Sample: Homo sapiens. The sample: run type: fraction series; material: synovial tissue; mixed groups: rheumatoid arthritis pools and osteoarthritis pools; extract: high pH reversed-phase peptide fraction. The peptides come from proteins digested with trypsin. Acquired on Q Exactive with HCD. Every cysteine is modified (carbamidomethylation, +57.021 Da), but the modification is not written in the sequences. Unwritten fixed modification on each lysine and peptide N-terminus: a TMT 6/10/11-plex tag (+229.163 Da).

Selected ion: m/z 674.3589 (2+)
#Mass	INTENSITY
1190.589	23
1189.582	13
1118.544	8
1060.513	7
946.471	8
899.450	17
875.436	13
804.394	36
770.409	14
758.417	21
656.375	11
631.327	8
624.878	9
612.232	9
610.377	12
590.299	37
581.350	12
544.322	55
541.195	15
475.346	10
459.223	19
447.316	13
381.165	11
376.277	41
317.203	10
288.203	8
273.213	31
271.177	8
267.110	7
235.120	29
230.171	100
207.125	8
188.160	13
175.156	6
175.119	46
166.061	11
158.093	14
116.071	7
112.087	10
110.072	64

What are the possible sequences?
SGTDVDAANLR 0.99

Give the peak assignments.
175.119 → y1
288.203 → y2
544.322 → y5
758.417 → y7
317.203 → b1
590.299 → b4
804.394 → b6
875.436 → b7
946.471 → b8
1060.513 → b9
158.093 → y1-17
271.177 → y2-17
112.087 → immonium R-17
230.171 → tag ion

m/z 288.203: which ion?
The signal at m/z 288.203 is annotated y2: the last 2 residues (LR), charge 1+.

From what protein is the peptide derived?
Caspase-3 (CASP3, P42574), residues 65 to 75.

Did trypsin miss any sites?
No, none.

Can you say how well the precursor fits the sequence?
That is an error of +2.9 ppm, since the calculated m/z is 674.3569.